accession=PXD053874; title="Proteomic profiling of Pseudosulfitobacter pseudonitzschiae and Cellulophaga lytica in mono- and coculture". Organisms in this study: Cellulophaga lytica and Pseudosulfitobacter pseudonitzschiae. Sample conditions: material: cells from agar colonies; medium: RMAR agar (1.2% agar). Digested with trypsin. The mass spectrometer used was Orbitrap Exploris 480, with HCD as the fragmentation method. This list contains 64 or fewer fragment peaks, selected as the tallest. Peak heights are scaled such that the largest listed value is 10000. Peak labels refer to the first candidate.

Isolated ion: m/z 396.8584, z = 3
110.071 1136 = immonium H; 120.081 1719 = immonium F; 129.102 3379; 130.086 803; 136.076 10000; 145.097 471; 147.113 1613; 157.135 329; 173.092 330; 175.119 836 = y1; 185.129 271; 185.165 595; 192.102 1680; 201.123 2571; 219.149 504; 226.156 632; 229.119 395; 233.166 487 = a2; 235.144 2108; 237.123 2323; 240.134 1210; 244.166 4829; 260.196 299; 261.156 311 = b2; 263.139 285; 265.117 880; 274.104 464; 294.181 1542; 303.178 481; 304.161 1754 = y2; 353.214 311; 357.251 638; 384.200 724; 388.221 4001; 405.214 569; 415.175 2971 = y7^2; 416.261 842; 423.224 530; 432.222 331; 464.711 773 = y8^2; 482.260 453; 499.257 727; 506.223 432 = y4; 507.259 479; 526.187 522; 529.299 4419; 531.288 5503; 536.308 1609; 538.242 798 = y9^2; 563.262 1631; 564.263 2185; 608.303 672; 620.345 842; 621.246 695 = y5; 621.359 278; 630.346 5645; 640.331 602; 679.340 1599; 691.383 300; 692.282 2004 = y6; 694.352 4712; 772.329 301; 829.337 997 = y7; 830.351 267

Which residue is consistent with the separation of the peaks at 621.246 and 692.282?
Gap of 71.036 observed, consistent with residue mass 71.037 for alanine (A).

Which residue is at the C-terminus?
R, arginine.

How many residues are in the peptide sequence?
It contains 10 residues.

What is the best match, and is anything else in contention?
IFVHADSDER
Posterior probability: 90%

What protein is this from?
Uridine kinase (Celly_0243, F0RH40, Cellulophaga lytica), residues 125 to 134.

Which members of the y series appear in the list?
y1, y2, y4, y5, y6, y7, y8 and y9.